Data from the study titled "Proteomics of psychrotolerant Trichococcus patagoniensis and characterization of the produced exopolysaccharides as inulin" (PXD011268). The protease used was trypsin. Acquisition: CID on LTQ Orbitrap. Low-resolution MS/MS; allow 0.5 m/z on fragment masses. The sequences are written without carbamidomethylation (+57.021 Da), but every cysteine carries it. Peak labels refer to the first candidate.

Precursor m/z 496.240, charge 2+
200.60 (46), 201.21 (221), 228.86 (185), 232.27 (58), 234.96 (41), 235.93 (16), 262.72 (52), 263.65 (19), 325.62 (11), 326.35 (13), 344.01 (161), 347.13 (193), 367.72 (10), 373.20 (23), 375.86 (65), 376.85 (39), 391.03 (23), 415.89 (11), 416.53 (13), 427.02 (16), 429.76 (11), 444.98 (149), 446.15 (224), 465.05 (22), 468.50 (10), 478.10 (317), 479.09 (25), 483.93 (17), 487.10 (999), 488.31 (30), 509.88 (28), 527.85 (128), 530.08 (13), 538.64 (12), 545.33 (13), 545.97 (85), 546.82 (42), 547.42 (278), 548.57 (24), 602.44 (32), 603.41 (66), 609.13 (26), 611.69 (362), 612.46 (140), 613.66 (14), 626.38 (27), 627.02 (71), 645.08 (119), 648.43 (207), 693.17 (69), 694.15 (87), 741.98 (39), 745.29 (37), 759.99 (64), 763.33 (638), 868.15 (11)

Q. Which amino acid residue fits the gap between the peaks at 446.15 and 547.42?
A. The two peaks differ by 101.27; this matches threonine (T), residue mass 101.05.

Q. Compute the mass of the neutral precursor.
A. Taking the proton mass 1.00728 off the m/z and then multiplying by 2 gives 990.465 Da.

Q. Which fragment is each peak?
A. a2 201.21; b2 228.86; b3 344.01; y3 347.13; b4 444.98; y4 446.15; parent-H2O++ 487.10; b5 545.97; y5 547.42; y5 isotope 548.57; b6 645.08; y6 648.43; y7-H2O 745.29; y7 763.33

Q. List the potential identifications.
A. DLDTTVDGR
Estimated confidence: 0.99